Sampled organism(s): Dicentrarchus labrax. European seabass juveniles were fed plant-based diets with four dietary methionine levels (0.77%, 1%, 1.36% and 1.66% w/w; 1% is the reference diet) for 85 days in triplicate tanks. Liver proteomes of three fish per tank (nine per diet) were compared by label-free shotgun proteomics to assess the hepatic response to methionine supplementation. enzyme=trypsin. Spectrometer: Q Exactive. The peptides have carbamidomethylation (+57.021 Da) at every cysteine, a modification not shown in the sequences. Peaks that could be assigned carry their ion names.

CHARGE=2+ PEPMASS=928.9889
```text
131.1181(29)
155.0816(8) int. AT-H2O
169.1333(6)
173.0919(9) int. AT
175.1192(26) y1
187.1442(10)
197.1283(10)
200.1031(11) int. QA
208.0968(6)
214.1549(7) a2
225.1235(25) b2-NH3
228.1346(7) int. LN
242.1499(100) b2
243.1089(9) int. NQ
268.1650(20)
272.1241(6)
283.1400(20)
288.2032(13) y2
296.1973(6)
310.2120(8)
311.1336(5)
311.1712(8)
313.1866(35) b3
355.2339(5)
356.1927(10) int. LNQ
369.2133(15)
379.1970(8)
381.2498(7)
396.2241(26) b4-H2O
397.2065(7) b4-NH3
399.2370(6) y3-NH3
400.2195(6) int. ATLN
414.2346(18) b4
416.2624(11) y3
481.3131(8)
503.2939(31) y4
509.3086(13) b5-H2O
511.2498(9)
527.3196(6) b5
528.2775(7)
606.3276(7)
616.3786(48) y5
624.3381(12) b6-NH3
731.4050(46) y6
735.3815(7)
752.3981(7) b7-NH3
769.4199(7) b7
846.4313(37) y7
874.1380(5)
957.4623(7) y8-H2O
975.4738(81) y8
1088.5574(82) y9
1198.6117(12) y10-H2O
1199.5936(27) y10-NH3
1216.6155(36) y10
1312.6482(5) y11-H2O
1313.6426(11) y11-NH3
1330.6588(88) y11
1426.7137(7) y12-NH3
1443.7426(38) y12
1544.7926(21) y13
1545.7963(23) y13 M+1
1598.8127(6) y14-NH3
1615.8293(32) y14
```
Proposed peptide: LQATLNQLEDDLSQLR
Probability correct: 99%
Mods: none
Elemental formula: C78H133N23O29
Calculated mass: 1855.9640 Da
Precursor error: -0.4 ppm
Share of listed intensity explained: 83%
Source protein: Si:ch211-243g18.2 (si:ch211-243g18.2, A0A8C4I6J9)
Observed mass: 1855.963 Da